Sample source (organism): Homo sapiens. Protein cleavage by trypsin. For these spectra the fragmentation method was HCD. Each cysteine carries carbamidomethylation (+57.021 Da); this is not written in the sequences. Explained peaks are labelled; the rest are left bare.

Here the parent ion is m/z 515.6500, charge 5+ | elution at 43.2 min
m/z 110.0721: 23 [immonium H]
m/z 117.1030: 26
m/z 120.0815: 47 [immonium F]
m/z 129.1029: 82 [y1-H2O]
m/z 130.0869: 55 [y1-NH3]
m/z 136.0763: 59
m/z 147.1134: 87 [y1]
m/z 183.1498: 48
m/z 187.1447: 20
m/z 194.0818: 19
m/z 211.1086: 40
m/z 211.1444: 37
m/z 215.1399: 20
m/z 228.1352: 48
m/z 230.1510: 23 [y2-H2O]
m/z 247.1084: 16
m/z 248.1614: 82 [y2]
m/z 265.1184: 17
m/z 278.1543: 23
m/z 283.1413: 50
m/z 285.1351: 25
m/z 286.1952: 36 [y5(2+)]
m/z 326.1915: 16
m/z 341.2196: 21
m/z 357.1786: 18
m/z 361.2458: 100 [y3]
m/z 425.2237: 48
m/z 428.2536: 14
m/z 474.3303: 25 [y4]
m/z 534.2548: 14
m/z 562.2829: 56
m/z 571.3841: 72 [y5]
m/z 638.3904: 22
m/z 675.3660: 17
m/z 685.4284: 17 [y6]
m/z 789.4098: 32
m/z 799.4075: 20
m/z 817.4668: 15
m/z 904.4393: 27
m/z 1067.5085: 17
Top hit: (+43.01)-DEFDHKRKELEQMCNPIITK - probable
Formula: C109H176N32O36S2
Explained intensity: 45%
Bonds covered: 6 of 19
Protein: Heat shock 70 kDa protein 1-like (HSPA1L, P34931)
Protein positions: 592-611
Neutral mass: 2573.214 Da
Order not shown by the fragments: D1-C14